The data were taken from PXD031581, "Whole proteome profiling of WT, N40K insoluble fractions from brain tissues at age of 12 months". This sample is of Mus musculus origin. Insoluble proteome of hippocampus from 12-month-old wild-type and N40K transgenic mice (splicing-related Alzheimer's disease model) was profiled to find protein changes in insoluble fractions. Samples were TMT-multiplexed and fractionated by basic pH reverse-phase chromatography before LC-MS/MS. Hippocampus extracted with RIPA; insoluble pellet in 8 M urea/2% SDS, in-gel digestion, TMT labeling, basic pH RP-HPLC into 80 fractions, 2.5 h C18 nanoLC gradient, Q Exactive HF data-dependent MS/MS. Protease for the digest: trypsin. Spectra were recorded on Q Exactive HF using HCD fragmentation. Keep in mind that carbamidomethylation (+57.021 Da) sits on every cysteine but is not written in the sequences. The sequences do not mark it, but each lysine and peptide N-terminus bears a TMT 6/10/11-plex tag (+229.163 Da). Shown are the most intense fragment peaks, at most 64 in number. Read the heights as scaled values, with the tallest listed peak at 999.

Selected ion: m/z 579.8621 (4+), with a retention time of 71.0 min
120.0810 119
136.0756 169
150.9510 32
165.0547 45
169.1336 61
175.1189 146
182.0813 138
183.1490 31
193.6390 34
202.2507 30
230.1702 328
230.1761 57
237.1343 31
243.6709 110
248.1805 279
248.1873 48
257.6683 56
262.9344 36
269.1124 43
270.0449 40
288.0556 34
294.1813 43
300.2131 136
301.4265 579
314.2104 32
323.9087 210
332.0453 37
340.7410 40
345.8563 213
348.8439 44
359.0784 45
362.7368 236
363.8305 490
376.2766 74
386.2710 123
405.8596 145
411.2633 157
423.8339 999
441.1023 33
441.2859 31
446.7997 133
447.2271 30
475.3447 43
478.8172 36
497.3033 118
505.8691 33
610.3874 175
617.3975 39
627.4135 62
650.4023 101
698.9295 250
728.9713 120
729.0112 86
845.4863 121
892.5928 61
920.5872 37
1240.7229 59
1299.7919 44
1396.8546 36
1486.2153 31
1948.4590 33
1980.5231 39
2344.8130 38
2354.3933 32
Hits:
- RQLPPVPPKPRPLLSY (very high)
Modified residues: only the fixed ones
Mass error: -2.3 ppm
Intensity explained: 32%
Bond coverage: 10 of 15
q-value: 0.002
Protein: Voltage-dependent R-type calcium channel subunit alpha-1E (Cacna1e, Q61290)
Position in protein: 2117-2132
Organism: Mus musculus
Observed mass: 2315.419 Da
Specificity: one end was not made by the enzyme
Order taken from the database: P8-K9, P10-L14
Fragment annotation:
mz,ion
182.08,y1
269.11,y2
845.49,y7
1299.79,y9
650.40,y9++
1396.85,y10
698.93,y10++
386.27,b1
193.64,b1++
257.67,b2++
627.41,b3
314.21,b3++
362.74,b4++
411.26,b5++
920.59,b6
497.30,b2-NH3
610.39,b3-NH3
892.59,a6
294.18,internal PPV
136.08,imm. Y
230.17,cleaved tag